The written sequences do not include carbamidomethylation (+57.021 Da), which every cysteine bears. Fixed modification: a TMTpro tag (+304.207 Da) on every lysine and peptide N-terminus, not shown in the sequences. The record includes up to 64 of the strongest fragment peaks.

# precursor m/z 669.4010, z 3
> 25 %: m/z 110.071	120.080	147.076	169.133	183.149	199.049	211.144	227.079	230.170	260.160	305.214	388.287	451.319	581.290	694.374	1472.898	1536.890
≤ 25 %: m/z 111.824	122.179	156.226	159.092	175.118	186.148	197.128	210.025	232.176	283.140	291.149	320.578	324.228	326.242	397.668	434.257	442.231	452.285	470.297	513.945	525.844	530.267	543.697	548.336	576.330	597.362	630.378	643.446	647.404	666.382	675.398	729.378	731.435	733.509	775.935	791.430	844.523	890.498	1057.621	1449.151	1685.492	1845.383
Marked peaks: 147.076 y1, 260.160 y2, 470.297 y4, 434.257 b1, 581.290 b2, 694.374 b3, 791.430 b4, 890.498 b5, 1536.890 b8, 452.285 y4-H2O, 630.378 b3-CH4SO, 1472.898 b8-CH4SO, 666.382 a3, 324.228 internal PLI, 643.446 internal KPL, 647.404 internal VDK, 305.214 intact tag
Ranking:
* EM[+15.9949]LPVVDKPLIQ, very strong
Calculated mass: 2005.1779 Da
Precursor mass error: +1.6 ppm
Observed mass: 2005.181 Da
Termini: one end was not made by the enzyme
Stretches of unproven order: V6-K8, P9-L10

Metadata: Cleavage enzyme: trypsin. The instrument was Orbitrap Exploris 480. Multiply charged fragments may be listed at their singly charged m/z, since the data were charge-deconvoluted.